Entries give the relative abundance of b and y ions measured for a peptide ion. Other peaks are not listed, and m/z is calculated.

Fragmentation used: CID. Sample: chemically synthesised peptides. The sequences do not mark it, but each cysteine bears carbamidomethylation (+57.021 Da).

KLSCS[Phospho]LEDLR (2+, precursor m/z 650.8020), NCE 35
242.186 [6.0] (b2)
288.203 [100.0] (y2)
323.182 [2.0] (y5²⁺)
329.218 [3.0] (b3)
385.169 [6.0] (b6²⁺)
403.230 [8.0] (y3)
406.681 [7.0] (y6²⁺)
449.691 [11.0] (b7²⁺)
486.696 [5.0] (y7²⁺)
489.249 [4.0] (b4)
507.204 [3.0] (b8²⁺)
530.212 [4.0] (y8²⁺)
532.273 [5.0] (y4)
563.746 [2.0] (b9²⁺)
586.755 [8.0] (y9²⁺)
645.357 [3.0] (y5)
769.331 [2.0] (b6)
812.355 [4.0] (y6)
898.374 [5.0] (b7)
972.386 [1.0] (y7)
1013.401 [62.0] (b8)
1059.418 [13.0] (y8)
1126.485 [4.0] (b9)
1172.502 [4.0] (y9)

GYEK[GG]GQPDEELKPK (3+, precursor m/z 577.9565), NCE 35
186.634 [2.0] (y3²⁺)
221.092 [8.0] (b2)
243.176 [1.0] (y4²⁺)
244.166 [8.0] (y2)
350.135 [2.0] (b3)
372.261 [13.0] (y3)
389.180 [2.0] (b6²⁺)
429.732 [2.0] (y7²⁺)
478.258 [100.0] (y8²⁺)
485.345 [10.0] (y4)
495.220 [2.0] (b8²⁺)
542.288 [3.0] (y9²⁺)
570.798 [2.0] (y10²⁺)
592.273 [10.0] (b4)
614.387 [8.0] (y5)
624.262 [2.0] (b10²⁺)
649.294 [3.0] (b5)
680.804 [1.0] (b11²⁺)
691.867 [55.0] (y11²⁺)
743.430 [12.0] (y6)
744.852 [5.0] (b12²⁺)
756.389 [87.0] (y12²⁺)
777.353 [23.0] (b6)
793.378 [1.0] (b13²⁺)
858.457 [4.0] (y7)
955.509 [22.0] (y8)
989.432 [2.0] (b8)
1140.589 [1.0] (y10)
1360.602 [1.0] (b11)

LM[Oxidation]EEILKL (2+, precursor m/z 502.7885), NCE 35
243.686 [14.0] (y4²⁺)
260.197 [40.0] (y2)
261.127 [33.0] (b2)
308.207 [2.0] (y5²⁺)
372.729 [27.0] (y6²⁺)
373.281 [20.0] (y3)
390.169 [15.0] (b3)
437.241 [100.0] (b7²⁺)
446.246 [59.0] (y7²⁺)
486.365 [32.0] (y4)
519.212 [6.0] (b4)
615.408 [16.0] (y5)
632.296 [27.0] (b5)
744.450 [46.0] (y6)
745.380 [54.0] (b6)
873.475 [35.0] (b7)
891.486 [9.0] (y7)

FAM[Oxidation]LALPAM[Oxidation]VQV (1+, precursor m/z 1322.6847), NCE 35
479.232 [3.0] (b4)
492.249 [2.0] (y4)
550.269 [1.0] (b5)
660.339 [100.0] (y6)
663.353 [10.0] (b6)
760.406 [2.0] (b7)
773.423 [23.0] (y7)
831.443 [4.0] (b8)
844.460 [6.0] (y8)
957.544 [3.0] (y9)
978.479 [13.0] (b9)
1077.547 [49.0] (b10)
1104.579 [5.0] (y10)
1205.606 [29.0] (b11)

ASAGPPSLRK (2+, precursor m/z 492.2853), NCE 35
147.113 [5.0] (y1)
159.076 [4.0] (b2)
287.135 [12.0] (b4)
300.695 [4.0] (y5²⁺)
303.214 [5.0] (y2)
349.221 [99.0] (y6²⁺)
377.732 [100.0] (y7²⁺)
384.188 [6.0] (b5)
413.251 [95.0] (y8²⁺)
416.298 [6.0] (y3)
419.233 [8.0] (b9²⁺)
456.767 [64.0] (y9²⁺)
481.241 [12.0] (b6)
503.330 [8.0] (y4)
568.273 [5.0] (b7)
600.383 [47.0] (y5)
681.357 [2.0] (b8)
697.436 [83.0] (y6)
754.457 [38.0] (y7)
825.494 [10.0] (y8)
837.458 [16.0] (b9)

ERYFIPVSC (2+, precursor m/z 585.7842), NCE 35
179.048 [3.0] (y1)
266.081 [16.0] (y2)
355.187 [1.0] (b5²⁺)
462.202 [100.0] (y4)
496.764 [3.0] (b8²⁺)
521.263 [2.0] (y8²⁺)
575.286 [2.0] (y5)
596.283 [3.0] (b4)
709.367 [82.0] (b5)
885.417 [1.0] (y7)
905.488 [20.0] (b7)
992.520 [6.0] (b8)

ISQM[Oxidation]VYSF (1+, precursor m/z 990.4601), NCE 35
329.182 [2.0] (b3)
416.182 [1.0] (y3)
476.217 [16.0] (b4)
575.286 [52.0] (b5)
662.285 [9.0] (y5)
738.349 [100.0] (b6)
790.344 [31.0] (y6)
825.381 [60.0] (b7)
877.376 [7.0] (y7)

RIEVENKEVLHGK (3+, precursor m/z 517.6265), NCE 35
171.100 [2.0] (y3²⁺)
200.121 [1.0] (b3²⁺)
204.134 [13.0] (y2)
227.642 [3.0] (y4²⁺)
270.192 [4.0] (b2)
277.176 [1.0] (y5²⁺)
314.177 [3.0] (b5²⁺)
341.193 [16.0] (y3)
341.698 [8.0] (y6²⁺)
371.198 [12.0] (b6²⁺)
399.235 [24.0] (b3)
405.745 [13.0] (y7²⁺)
435.246 [5.0] (b7²⁺)
454.277 [79.0] (y4)
462.767 [64.0] (y8²⁺)
498.303 [100.0] (b4)
499.767 [78.0] (b8²⁺)
527.288 [4.0] (y9²⁺)
549.301 [11.0] (b9²⁺)
553.346 [44.0] (y5)
576.822 [17.0] (y10²⁺)
605.843 [11.0] (b10²⁺)
627.346 [88.0] (b5)
641.344 [3.0] (y11²⁺)
674.373 [57.0] (b11²⁺)
682.388 [78.0] (y6)
697.886 [2.0] (y12²⁺)
702.883 [24.0] (b12²⁺)
741.389 [29.0] (b6)
810.483 [4.0] (y7)
869.484 [11.0] (b7)
924.526 [2.0] (y8)

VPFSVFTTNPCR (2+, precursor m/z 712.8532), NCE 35
335.150 [2.0] (y2)
344.197 [5.0] (b3)
431.229 [10.0] (b4)
432.202 [29.0] (y3)
530.297 [13.0] (b5)
546.245 [22.0] (y4)
614.793 [3.0] (y10²⁺)
647.293 [25.0] (y5)
663.319 [48.0] (y11²⁺)
677.366 [9.0] (b6)
748.341 [42.0] (y6)
778.413 [2.0] (b7)
879.461 [2.0] (b8)
895.409 [100.0] (y7)
993.504 [7.0] (b9)
994.477 [22.0] (y8)
1081.510 [25.0] (y9)
1228.578 [16.0] (y10)
1250.587 [1.0] (b11)
1325.631 [1.0] (y11)

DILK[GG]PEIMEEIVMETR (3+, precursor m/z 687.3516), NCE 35
203.108 [1.0] (y3²⁺)
229.118 [16.0] (b2)
268.628 [1.0] (y4²⁺)
276.167 [21.0] (y2)
318.163 [4.0] (y5²⁺)
341.200 [7.0] (b5²⁺)
342.202 [22.0] (b3)
374.705 [10.0] (y6²⁺)
405.209 [43.0] (y3)
405.721 [10.0] (b6²⁺)
439.226 [5.0] (y7²⁺)
462.263 [3.0] (b7²⁺)
503.747 [7.0] (y8²⁺)
527.784 [8.0] (b8²⁺)
536.250 [100.0] (y4)
569.268 [14.0] (y9²⁺)
584.340 [69.0] (b4)
592.305 [18.0] (b9²⁺)
625.810 [18.0] (y10²⁺)
635.318 [91.0] (y5)
656.826 [49.0] (b10²⁺)
713.368 [46.0] (b11²⁺)
738.857 [76.0] (y12²⁺)
748.402 [22.0] (y6)
762.903 [48.0] (b12²⁺)
810.436 [8.0] (b6)
828.423 [55.0] (b13²⁺)
859.926 [49.0] (y13²⁺)
877.445 [22.0] (y7)
892.944 [24.0] (b14²⁺)
916.468 [81.0] (y14²⁺)
923.520 [19.0] (b7)
943.468 [24.0] (b15²⁺)
973.010 [6.0] (y15²⁺)
1006.487 [5.0] (y8)
1054.560 [6.0] (b8)
1137.528 [2.0] (y9)
1183.603 [8.0] (b9)
1312.645 [7.0] (b10)
1425.729 [2.0] (b11)